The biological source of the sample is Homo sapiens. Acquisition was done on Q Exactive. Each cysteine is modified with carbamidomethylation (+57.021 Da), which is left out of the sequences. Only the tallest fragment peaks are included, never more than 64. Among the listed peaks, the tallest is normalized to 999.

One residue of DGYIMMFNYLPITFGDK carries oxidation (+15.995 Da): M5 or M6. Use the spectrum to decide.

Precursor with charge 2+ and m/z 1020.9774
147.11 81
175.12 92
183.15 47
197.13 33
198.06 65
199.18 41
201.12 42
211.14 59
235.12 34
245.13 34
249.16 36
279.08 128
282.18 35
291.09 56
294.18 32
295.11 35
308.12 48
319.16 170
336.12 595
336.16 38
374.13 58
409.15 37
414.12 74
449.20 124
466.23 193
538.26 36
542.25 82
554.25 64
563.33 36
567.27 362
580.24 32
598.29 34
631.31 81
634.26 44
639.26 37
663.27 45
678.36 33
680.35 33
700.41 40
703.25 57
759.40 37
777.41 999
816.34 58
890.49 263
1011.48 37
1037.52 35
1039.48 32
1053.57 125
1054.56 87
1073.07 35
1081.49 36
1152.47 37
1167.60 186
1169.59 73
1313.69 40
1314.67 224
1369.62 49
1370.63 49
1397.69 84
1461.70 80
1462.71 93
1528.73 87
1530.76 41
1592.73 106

It is M6, and not M5, that fits b5 at 580.24 and y12 at 1461.70. Localized to M6: DGYIMM[Oxidation]FNYLPITFGDK.

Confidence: 0.99
Peak annotations:
m/z 147.11: y1
m/z 183.15: int(LP-CO)
m/z 211.14: int(LP)
m/z 245.13: int(IM)
m/z 279.08: int(MM[Oxidation])
m/z 295.11: int(M[Oxidation]F)
m/z 308.12: a3
m/z 319.16: y3
m/z 336.12: b3
m/z 409.15: int(M[Oxidation]FN)
m/z 449.20: b4
m/z 466.23: y4
m/z 538.26: int(FNYL)
m/z 567.27: y5
m/z 580.24: b5
m/z 631.31: int(PITFGD)
m/z 663.27: b6-CH4SO
m/z 759.40: y7-H2O
m/z 777.41: y7
m/z 890.49: y8
m/z 1053.57: y9
m/z 1054.56: y9 13C
m/z 1167.60: y10
m/z 1314.67: y11
m/z 1397.69: y12-CH4SO
m/z 1461.70: y12
m/z 1462.71: y12 13C
m/z 1528.73: y13-CH4SO
m/z 1592.73: y13